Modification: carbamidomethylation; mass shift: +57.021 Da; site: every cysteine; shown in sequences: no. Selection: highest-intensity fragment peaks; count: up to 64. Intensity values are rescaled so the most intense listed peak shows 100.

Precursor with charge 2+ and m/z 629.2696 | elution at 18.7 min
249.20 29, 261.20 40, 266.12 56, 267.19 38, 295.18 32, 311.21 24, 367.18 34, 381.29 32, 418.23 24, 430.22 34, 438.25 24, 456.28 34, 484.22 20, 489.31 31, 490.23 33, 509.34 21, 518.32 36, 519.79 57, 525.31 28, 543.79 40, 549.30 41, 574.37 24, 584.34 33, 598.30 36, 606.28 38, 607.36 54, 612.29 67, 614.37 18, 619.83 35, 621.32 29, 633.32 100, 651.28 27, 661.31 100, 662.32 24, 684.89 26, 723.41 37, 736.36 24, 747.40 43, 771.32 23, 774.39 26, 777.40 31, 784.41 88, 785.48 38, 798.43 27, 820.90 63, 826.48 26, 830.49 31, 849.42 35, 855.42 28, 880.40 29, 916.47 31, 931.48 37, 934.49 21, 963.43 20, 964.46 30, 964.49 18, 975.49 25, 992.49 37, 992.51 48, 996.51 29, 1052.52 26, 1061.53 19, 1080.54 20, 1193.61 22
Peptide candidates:
- FFDNHIFASC, 98%
PTMs: only the fixed ones; Formula: C58H76N14O16S; Calculated monoisotopic mass: 1256.5284 Da; Precursor error: -3.0 ppm; Bonds covered: 4 of 9; Observed mass: 1256.525 Da; Termini: one end was not made by the enzyme; Order taken from the database: D3-H5, F7-A8, S9-C10
What each peak is: 266.12 is y2, 484.22 is y4, 963.43 is y8, 295.18 is b2, 661.31 is b5, 774.39 is b6, 992.51 is b8, 975.49 is b8-NH3, 1061.53 is b9-H2O, 662.32 is b5 13C

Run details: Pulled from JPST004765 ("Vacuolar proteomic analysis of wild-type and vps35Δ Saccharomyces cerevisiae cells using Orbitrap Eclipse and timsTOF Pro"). The sample is from Saccharomyces cerevisiae. The sample: strain: BY4741; material: isolated vacuoles; genotype: wild type; time: stationary phase. The proteins had been digested by trypsin. Expect fragment mass errors of up to 0.5 m/z.